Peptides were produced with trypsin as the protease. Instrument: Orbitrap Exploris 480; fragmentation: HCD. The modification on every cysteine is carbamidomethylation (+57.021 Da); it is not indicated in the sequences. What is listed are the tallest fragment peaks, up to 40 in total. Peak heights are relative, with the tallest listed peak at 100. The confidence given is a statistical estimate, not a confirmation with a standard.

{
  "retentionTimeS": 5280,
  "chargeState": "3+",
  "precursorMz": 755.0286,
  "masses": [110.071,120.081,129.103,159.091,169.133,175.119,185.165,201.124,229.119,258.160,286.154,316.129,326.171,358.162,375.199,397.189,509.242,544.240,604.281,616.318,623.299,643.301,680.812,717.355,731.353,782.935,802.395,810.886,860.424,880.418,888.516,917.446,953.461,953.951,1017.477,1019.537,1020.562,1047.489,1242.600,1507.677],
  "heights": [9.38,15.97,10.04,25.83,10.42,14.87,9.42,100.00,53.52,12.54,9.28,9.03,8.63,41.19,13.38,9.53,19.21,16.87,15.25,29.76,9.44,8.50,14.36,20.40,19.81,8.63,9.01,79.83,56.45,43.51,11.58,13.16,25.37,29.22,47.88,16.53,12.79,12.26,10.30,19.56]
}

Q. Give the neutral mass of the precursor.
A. The expression (m/z − 1.00728) × 3 evaluates to 2262.064 Da.

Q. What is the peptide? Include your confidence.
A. DLEWVIFDEVHYINDAER (99%)

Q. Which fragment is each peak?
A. 201.12 a2; 810.89 y13++; 860.42 y14++; 229.12 b2; 1017.48 y8; 880.42 y7; 358.16 b3; 159.09 immonium W; 953.46 y15++; 717.36 y6; 1507.68 y12; 509.24 y8++; 544.24 b4; 120.08 immonium F; 175.12 y1; 680.81 y11++; 375.20 y3; 623.30 y10++; 110.07 immonium H; 286.15 y2-H2O; 316.13 internal EW

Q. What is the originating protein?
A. Superkiller complex protein 2 (Skic2, Q6NZR5), residues 413 to 430; the same sequence is also encoded elsewhere (other genes: 1).

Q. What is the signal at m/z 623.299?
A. The ion y10++ gives the peak at m/z 623.299; it corresponds to the last 10 residues (EVHYINDAER), charge 2+.

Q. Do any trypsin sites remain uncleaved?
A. Zero missed sites.

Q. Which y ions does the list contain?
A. y1, y3, y6, y7, y8, y10, y11, y12, y13, y14 and y15.